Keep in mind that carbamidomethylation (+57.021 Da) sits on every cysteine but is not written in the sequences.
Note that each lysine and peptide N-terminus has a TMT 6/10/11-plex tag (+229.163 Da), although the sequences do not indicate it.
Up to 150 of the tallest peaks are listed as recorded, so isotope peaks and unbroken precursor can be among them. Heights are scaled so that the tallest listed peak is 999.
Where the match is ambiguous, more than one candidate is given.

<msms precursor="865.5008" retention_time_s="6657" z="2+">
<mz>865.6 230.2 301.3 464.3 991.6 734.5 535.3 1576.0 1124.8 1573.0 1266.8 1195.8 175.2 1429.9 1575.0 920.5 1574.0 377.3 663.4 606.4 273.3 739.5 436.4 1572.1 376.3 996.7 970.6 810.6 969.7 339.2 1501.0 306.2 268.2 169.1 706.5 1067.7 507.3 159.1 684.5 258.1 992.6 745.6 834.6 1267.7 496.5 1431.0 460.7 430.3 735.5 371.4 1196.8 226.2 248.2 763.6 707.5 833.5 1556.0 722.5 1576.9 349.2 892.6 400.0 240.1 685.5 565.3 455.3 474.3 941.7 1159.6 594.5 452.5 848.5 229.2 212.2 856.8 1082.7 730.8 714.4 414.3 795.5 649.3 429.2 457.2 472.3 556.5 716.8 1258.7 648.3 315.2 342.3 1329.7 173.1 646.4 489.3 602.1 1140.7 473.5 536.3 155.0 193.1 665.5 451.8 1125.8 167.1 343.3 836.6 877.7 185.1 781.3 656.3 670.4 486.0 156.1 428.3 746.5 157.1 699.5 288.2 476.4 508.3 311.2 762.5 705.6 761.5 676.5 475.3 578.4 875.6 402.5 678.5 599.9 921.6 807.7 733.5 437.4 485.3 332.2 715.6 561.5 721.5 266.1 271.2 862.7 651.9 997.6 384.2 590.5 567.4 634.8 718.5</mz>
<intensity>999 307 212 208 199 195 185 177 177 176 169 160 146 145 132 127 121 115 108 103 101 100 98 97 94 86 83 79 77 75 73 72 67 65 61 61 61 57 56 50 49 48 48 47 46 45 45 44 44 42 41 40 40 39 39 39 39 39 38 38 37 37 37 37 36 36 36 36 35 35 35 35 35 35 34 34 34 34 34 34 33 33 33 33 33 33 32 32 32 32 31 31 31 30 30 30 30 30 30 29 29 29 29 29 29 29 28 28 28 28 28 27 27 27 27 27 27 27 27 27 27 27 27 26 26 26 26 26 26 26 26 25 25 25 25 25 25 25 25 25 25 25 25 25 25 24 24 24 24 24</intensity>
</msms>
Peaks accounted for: 175.2 y1 | 288.2 y2 | 472.3 y4 | 739.5 y7 | 810.6 y8 | 996.7 y9 | 1067.7 y10 | 1124.8 y11 | 1195.8 y12 | 1266.8 y13 | 1429.9 y14 | 301.3 b1 | 464.3 b2 | 535.3 b3 | 606.4 b4 | 663.4 b5 | 734.5 b6 | 920.5 b7 | 991.6 b8 | 1159.6 b10 | 1258.7 b11 | 1329.7 b12 | 1556.0 b14 | 384.2 y3-17 | 455.3 y4-17 | 722.5 y7-17 | 273.3 a1 | 436.4 a2 | 507.3 a3 | 578.4 a4 | 706.5 a6 | 856.8 parent-18^2+ | 159.1 Imm-W | 536.3 b3 iso1 | 735.5 b6 iso1 | 921.6 b7 iso1 | 992.6 b8 iso1 | 997.6 y9 iso1 | 1125.8 y11 iso1 | 1196.8 y12 iso1 | 1267.7 y13 iso1 | 1431.0 y14 iso1
Candidates, best first:
1) AYAAGAWAPAVALLR, very strong, 99%
PTMs: only the fixed ones
Elemental formula: C79[13C]4H129N20[15N]O19
Error: -0.4 ppm
Share of listed intensity explained: 38%
Bonds covered: 13 of 14
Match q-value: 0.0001

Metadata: Sample source (organism): Homo sapiens. Protease for the digest: trypsin. Fragment spectra were generated by HCD and measured on Orbitrap Fusion. Fragment tolerance: 0.5 m/z.